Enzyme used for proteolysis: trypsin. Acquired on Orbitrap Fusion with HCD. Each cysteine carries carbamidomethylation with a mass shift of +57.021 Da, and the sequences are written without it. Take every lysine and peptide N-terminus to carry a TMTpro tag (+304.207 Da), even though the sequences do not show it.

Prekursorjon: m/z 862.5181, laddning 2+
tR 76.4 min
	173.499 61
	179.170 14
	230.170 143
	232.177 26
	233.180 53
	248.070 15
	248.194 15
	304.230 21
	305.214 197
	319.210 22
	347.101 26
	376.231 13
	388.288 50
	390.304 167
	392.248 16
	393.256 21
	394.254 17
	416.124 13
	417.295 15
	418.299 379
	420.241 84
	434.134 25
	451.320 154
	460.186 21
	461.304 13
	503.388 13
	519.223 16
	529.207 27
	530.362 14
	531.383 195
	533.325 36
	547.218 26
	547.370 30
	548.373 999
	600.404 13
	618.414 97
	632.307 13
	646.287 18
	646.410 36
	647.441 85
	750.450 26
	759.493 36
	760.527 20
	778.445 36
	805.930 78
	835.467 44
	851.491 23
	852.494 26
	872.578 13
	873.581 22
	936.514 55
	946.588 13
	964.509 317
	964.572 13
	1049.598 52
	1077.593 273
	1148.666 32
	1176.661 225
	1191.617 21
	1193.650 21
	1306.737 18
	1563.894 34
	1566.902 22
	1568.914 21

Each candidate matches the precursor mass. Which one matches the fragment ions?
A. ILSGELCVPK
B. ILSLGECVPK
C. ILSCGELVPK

Option: C; peptide: ILSCGELVPK. Matched b and y ions by option: 11 for A, 11 for B and 15 for C.

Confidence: confident
Marked peaks:
| m/z | ion |
|---|---|
| 451.320 | y1 |
| 548.373 | y2 |
| 647.441 | y3 |
| 760.527 | y4 |
| 946.588 | y6 |
| 1193.650 | y8 |
| 1306.737 | y9 |
| 418.299 | b1 |
| 531.383 | b2 |
| 618.414 | b3 |
| 778.445 | b4 |
| 835.467 | b5 |
| 964.509 | b6 |
| 1077.593 | b7 |
| 1176.661 | b8 |
| 530.362 | y2-H2O |
| 600.404 | b3-H2O |
| 390.304 | a1 |
| 503.388 | a2 |
| 750.450 | a4 |
| 936.514 | a6 |
| 1049.598 | a7 |
| 1148.666 | a8 |
| 248.070 | internal-SC |
| 347.101 | internal-CGE |
| 434.134 | internal-SCGE |
| 460.186 | internal-CGEL |
| 305.214 | tag ion |
Another precursor seems to contribute: DILLISQNAK, charge 2, m/z 862.03; its peaks: b2 533.325, b3 646.410, b4 759.493, y5 851.491, b5 872.578, y6 964.572